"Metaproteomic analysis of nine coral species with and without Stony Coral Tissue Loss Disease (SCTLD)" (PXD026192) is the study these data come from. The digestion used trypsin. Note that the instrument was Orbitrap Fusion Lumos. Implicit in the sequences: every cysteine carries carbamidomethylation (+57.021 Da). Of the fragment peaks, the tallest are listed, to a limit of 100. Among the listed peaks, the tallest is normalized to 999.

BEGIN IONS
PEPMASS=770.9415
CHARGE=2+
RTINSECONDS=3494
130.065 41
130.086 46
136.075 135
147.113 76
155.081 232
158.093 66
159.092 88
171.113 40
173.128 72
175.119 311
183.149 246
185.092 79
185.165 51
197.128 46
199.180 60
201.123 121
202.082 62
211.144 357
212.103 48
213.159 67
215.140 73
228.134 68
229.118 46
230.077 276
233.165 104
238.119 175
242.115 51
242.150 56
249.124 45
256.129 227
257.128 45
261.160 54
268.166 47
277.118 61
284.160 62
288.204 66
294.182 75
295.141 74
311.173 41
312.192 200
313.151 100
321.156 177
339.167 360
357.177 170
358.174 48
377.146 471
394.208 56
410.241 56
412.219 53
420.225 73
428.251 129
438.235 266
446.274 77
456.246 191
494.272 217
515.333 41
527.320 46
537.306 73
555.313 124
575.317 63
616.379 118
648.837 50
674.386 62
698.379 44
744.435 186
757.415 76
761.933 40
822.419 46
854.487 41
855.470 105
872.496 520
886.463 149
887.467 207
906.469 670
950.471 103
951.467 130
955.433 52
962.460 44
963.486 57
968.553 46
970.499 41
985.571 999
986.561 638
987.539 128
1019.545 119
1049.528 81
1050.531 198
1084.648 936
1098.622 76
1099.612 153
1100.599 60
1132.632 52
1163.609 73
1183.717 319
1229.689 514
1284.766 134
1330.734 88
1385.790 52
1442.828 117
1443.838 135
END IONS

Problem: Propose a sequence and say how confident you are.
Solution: PLTPLLPSIDGVYR (prob. 0.99)

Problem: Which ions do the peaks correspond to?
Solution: y8+ at 906.47, y11+ at 1229.69, b2+ at 211.14, y1+ at 175.12, a2+ at 183.15, y4+ at 494.27, b3+ at 312.19, y2-NH3+ at 321.16, immonium Y at 136.08, y9+ at 1019.55, y12+ at 1330.73, b3-H2O+ at 294.18, y3-NH3+ at 420.23, y1-NH3+ at 158.09, y10+ at 1132.63, p-H2O++ at 761.93

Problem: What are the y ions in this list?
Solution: y1, y4, y8, y9, y10, y11 and y12.

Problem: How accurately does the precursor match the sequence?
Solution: The error is +1.5 ppm relative to the theoretical m/z of 770.9403.

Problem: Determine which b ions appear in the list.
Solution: b2 and b3.